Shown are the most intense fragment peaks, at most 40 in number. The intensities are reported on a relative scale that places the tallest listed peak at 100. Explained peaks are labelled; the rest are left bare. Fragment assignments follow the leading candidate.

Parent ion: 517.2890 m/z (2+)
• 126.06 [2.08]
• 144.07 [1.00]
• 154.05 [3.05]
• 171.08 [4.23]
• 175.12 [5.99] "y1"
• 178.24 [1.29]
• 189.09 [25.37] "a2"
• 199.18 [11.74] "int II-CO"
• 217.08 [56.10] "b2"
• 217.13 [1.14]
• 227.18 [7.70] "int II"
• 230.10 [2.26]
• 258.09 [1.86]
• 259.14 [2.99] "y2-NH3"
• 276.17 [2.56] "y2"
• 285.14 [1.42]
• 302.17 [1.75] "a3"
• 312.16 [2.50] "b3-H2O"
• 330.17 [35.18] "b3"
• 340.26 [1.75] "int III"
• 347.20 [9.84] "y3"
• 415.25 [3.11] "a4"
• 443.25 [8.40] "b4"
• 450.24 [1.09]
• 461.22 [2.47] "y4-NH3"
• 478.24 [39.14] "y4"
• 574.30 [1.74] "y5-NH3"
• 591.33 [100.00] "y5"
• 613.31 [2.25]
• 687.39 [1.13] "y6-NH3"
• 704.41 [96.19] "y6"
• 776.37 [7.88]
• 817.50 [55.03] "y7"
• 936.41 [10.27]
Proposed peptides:
1) SEIIIMATR, very high
Formula: C44H80N12O14S
Matched intensity: 92%
Backbone bonds with an ion: 7 of 8
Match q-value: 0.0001
Order taken from the database: S1-E2

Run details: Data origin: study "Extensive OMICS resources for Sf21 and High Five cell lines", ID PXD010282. Species in the dataset: Spodoptera frugiperda and Trichoplusia ni. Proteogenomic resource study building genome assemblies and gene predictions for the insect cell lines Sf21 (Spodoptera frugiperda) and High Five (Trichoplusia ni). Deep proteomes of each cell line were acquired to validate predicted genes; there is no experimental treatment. Experimental condition: strain: High Five; material: cells; extract: tryptic peptides, high pH reversed-phase prefractionated; method: MaxQuant Andromeda peak list, HCD FTMS. Cleaved with trypsin. Charge deconvolution was applied to those fragments whose charge was readable.